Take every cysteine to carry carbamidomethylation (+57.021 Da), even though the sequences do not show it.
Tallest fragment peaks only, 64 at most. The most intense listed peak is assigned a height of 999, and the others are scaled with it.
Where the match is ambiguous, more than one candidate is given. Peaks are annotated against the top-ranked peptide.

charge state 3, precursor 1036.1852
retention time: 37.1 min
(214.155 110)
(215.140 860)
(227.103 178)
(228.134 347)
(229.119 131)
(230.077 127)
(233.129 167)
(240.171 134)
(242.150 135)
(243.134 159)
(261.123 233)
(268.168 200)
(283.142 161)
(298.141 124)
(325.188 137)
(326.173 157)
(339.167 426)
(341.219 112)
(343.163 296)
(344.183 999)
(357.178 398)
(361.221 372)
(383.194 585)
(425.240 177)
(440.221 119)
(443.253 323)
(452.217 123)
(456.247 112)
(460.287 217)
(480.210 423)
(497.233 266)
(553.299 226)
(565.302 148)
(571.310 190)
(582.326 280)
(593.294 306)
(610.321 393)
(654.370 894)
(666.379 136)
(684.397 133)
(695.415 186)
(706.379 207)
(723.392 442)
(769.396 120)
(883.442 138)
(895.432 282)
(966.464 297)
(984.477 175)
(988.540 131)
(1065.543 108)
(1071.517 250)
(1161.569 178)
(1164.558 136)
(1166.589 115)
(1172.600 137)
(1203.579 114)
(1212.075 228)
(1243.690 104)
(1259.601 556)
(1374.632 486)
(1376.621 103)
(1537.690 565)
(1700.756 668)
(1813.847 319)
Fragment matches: internal-QL-CO at 214.155; b(2) at 215.140; internal-VQ at 228.134; internal-EV at 229.119; internal-DN at 230.077; internal-QL at 242.150; internal-IE at 243.134; internal-LPG at 268.168; b(3)-H2O at 326.173; internal-EVQ-H2O at 339.167; internal-VQL at 341.219; internal-IDN at 343.163; b(3) at 344.183; internal-EVQ at 357.178; y(3) at 361.221; internal-PGID at 383.194; b(4)-H2O at 425.240; internal-LYY at 440.221; b(4) at 443.253; internal-IDNL at 456.247; y(4) at 460.287; internal-PGIDN at 497.233; b(5)-H2O at 553.299; b(5) at 571.310; internal-PGIDNL at 610.321; y(6) at 654.370; b(6)-H2O at 666.379; b(6) at 684.397; y(7) at 769.396; y(8) at 883.442; y(9)-H2O at 966.464; y(9) at 984.477; y(10) at 1071.517; y(22)-NH3++ at 1203.579; y(22)++ at 1212.075; y(12) at 1259.601; y(13) at 1374.632; y(14) at 1537.690; y(15) at 1700.756; y(16) at 1813.847
Potential peptides:
* TIEVQLPGIDNLLYYDSTSTNDGHVSVR (secure)
Precursor error: +2.7 ppm
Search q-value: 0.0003
Taxon: Nitrospira moscoviensis
Precursor neutral mass: 3105.534 Da
Order taken from the database: T1-I2, P7-L12, S17-T18, G23-H24, S26-R28

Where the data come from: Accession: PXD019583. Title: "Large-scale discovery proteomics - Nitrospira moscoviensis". Derived from Nitrospira moscoviensis. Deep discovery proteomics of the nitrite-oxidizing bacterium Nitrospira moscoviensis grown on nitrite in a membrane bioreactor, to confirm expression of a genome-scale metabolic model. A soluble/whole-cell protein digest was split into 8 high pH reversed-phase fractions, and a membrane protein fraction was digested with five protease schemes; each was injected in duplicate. Conditions of this sample: strain: M-1; genome: NZ_CP011801.1; material: cells; medium: NOB mineral salts medium with nitrite; setting: membrane bioreactor, steady state; extract: membrane protein fraction (DDM solubilised). Protease for the digest: trypsin. The instrument used was Q Exactive.